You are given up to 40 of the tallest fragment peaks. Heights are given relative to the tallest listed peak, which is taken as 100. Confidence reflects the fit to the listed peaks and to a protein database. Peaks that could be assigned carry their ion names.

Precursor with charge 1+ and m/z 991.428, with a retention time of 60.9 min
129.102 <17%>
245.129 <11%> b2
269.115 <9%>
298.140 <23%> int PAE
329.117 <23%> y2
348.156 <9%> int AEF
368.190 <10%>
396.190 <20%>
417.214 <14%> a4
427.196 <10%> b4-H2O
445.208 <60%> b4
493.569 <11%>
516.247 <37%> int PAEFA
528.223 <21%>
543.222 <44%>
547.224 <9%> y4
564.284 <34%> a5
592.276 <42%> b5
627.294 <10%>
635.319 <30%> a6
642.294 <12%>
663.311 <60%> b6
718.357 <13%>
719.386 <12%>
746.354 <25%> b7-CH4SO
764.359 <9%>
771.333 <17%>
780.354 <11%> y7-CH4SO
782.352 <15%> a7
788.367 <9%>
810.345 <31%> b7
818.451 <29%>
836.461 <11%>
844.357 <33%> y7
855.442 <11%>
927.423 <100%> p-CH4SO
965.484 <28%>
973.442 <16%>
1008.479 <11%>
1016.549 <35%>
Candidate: FPAEFAM(ox)Y
Estimated confidence: 0.99
Calculated monoisotopic mass: 990.4157 Da
Backbone bonds with an ion: 6 of 7
Measured neutral mass: 990.421 Da
Residues whose order the peaks leave open: A3-E4

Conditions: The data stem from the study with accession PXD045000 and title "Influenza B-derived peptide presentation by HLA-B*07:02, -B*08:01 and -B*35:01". The sample was obtained from Homo sapiens. Recorded for this sample: strain: C1R.B*35:01; material: B-lymphoblastoid cells; genotype: transfected with HLA-B*35:01; treatment: uninfected; extract: HLA class I peptides immunopurified with W6/32 antibody; fraction: pool 9. Take into account that no protease digestion was applied to these peptides. Recorded on Q Exactive.